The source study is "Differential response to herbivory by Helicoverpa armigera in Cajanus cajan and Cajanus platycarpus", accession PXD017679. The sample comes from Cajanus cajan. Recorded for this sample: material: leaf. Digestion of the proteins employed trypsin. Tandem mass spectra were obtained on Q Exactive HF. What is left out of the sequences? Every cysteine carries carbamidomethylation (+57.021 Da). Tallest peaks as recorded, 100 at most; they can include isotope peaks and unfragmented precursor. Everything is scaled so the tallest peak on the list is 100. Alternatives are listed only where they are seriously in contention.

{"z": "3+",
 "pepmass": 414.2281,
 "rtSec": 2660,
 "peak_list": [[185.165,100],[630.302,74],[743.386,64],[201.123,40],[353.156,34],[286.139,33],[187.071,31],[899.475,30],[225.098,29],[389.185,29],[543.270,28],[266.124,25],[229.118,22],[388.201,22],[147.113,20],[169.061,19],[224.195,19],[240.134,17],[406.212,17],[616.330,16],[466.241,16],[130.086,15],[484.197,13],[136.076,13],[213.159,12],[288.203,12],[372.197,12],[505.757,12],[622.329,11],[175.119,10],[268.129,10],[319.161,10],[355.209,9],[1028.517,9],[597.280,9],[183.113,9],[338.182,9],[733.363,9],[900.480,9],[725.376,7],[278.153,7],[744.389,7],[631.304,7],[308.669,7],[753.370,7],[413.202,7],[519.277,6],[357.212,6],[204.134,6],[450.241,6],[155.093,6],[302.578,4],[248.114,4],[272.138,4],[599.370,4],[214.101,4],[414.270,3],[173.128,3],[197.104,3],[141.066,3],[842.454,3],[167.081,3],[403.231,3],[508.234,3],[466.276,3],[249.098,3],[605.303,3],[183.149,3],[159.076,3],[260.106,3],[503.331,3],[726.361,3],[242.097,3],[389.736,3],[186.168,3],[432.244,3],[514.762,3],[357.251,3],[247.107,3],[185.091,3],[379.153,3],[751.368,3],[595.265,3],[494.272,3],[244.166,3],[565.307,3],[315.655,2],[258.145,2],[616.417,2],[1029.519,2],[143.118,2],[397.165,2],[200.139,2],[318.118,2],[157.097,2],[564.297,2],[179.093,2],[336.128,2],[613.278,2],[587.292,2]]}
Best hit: IVEGVLSHQMK, probability 99%
Monoisotopic mass: 1239.6645 Da | Explained intensity: 75% | Bonds covered: 10 of 10 | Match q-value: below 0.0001 | From protein: ERBB-3 BINDING PROTEIN 1 (KK1_029190, A0A151S2S8) | Residues: 179-189 | Organism: Cajanus cajan | Observed mass: 1239.662 Da
Interpreted peaks:
| m/z | ion |
|---|---|
| 147.11 | y1 |
| 278.15 | y2 |
| 406.21 | y3 |
| 543.27 | y4 |
| 272.14 | y4^2+ |
| 630.30 | y5 |
| 315.66 | y5^2+ |
| 743.39 | y6 |
| 372.20 | y6^2+ |
| 842.45 | y7 |
| 899.48 | y8 |
| 450.24 | y8^2+ |
| 1028.52 | y9 |
| 514.76 | y9^2+ |
| 564.30 | y10^2+ |
| 213.16 | b2 |
| 130.09 | y1-17 |
| 388.20 | y3-18 |
| 389.19 | y3-17 |
| 613.28 | y5-17 |
| 725.38 | y6-18 |
| 726.36 | y6-17 |
| 505.76 | y9-18^2+ |
| 185.17 | a2 |
| 157.10 | int. GV |
| 159.08 | int. EG-28 |
| 169.06 | int. EG-18 |
| 173.13 | int. LS-28 |
| 183.11 | int. LS-18 |
| 187.07 | int. EG |
| 197.10 | int. SH-28 |
| 201.12 | int. LS |
| 225.10 | int. SH |
| 229.12 | int. VE |
| 260.11 | int. QM |
| 266.12 | int. HQ |
| 268.13 | int. VEG-18 |
| 286.14 | int. VEG |
| 338.18 | int. LSH |
| 353.16 | int. SHQ |
| 357.21 | int. GVLS |
| 397.17 | int. HQM |
| 466.24 | int. LSHQ |
| 484.20 | int. SHQM |
| 186.17 | a2 iso1 |
| 631.30 | y5 iso1 |
| 744.39 | y6 iso1 |
| 900.48 | y8 iso1 |
| 1029.52 | y9 iso1 |